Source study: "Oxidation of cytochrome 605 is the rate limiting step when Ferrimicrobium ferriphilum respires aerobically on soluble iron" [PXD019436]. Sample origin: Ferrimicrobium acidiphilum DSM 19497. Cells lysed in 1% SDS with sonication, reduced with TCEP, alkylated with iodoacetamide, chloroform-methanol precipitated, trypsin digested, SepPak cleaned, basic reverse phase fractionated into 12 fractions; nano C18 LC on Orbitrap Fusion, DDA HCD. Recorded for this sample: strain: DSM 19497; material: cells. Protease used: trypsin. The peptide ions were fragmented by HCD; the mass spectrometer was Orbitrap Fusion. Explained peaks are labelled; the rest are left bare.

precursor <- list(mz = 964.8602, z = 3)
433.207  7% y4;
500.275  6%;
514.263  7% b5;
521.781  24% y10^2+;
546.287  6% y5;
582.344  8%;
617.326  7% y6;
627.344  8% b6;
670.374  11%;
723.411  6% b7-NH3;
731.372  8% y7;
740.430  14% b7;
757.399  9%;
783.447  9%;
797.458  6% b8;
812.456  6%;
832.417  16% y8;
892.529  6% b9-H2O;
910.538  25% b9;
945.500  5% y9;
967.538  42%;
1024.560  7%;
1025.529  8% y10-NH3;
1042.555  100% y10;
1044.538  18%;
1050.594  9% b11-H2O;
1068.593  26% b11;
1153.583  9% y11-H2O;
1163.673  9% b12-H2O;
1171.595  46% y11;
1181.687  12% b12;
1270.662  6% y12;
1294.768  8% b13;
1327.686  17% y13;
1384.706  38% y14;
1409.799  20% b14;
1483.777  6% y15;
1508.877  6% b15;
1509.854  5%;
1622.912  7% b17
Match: LGQSQLLGLGTILDVGGVQ[Deamidated]PLTNALNDGK
Confidence in the match: very strong, 99%
Other possibilities: n/a
Mods: deamidation on Q19
Chemical formula: C126H214N34O43
Calculated mass: 2891.5604 Da
Mass error: -0.6 ppm
Share of listed intensity explained: 80%
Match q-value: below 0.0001
From protein: D-alanyl-D-alanine carboxypeptidase (FEAC_08450, A0A0D8FWD0)
Taxon: Ferrimicrobium acidiphilum
Neutral mass: 2891.559 Da
Residues the ladder does not order: L1-Q5, G10-T11, N26-K29